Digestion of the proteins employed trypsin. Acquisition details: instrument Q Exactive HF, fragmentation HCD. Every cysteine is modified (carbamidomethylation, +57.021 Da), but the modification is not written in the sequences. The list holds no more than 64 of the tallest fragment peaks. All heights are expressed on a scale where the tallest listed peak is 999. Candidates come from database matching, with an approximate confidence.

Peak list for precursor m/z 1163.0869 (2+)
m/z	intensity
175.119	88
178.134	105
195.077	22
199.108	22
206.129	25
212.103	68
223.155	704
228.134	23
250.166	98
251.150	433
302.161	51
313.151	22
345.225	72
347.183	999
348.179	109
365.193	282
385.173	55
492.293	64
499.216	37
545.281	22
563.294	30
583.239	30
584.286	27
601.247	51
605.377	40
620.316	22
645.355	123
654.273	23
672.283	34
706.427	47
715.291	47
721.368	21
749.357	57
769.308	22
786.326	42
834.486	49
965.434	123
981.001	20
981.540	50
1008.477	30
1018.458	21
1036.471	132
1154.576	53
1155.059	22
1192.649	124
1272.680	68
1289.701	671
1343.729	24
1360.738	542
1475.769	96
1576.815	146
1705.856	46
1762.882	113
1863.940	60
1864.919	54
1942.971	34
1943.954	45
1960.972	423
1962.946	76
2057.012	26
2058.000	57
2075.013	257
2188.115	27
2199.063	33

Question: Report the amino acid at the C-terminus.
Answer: Arginine, i.e. R.

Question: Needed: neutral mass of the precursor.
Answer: The expression (m/z − 1.00728) × 2 evaluates to 2324.159 Da.

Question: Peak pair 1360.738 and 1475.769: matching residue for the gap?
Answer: Spacing 115.031 -> aspartate (D), residue mass 115.027.

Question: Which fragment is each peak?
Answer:
- 175.119: y1
- 345.225: y3
- 492.293: y4
- 605.377: y5
- 706.427: y6
- 834.486: y7
- 1192.649: y10
- 1289.701: y11
- 645.355: y11^2
- 1360.738: y12
- 1475.769: y13
- 1576.815: y14
- 1705.856: y15
- 1762.882: y16
- 1863.940: y17
- 1960.972: y18
- 981.001: y18^2
- 2075.013: y19
- 2188.115: y20
- 251.150: b2
- 365.193: b3
- 563.294: b5
- 620.316: b6
- 749.357: b7
- 965.434: b9
- 1036.471: b10
- 1272.680: y11-NH3
- 1942.971: y18-H2O
- 1943.954: y18-NH3
- 2057.012: y19-H2O
- 2058.000: y19-NH3
- 347.183: b3-H2O
- 545.281: b5-H2O
- 1018.458: b10-H2O
- 1962.946: b18-H2O
- 223.155: a2
- 721.368: a7
- 1008.477: a10
- 1154.576: precursor-NH3^2
- 199.108: int(PT)
- 212.103: int(NP)
- 228.134: int(IN)
- 313.151: int(NPT)
- 385.173: int(PTGE)
- 584.286: int(PPNFQ)
- 601.247: int(PTGETD)

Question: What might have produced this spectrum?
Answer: HINPTGETDAPPNFQTLFGIR, probability 99%

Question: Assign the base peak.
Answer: The peak at m/z 347.183 comes from b3-H2O, that is, the first 3 residues (HIN), charge 1+ after loss of water.